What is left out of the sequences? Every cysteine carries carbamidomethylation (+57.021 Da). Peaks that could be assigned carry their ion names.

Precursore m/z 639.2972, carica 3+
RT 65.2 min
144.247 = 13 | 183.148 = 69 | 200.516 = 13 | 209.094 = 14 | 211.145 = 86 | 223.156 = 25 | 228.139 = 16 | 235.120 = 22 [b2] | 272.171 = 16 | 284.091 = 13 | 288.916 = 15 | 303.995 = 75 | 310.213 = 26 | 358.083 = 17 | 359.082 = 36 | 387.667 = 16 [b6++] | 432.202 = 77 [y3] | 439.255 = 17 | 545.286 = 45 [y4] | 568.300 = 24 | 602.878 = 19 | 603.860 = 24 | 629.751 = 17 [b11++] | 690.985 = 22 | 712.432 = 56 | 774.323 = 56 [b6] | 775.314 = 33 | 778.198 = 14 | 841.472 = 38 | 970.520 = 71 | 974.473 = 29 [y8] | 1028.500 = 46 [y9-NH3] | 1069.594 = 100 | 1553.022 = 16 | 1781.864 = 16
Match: PHFDYNPASDNLIPCR
Probability correct: 0.90
PTMs: only the fixed ones
Theoretical neutral mass: 1914.8683 Da
Precursor error: +0.8 ppm
Share of listed intensity explained: 26%
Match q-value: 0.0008
Observed mass: 1914.870 Da

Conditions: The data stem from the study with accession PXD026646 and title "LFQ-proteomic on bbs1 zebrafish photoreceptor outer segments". Sample origin: Danio rerio. Protease for the digest: trypsin. Setup: Q Exactive HF, HCD.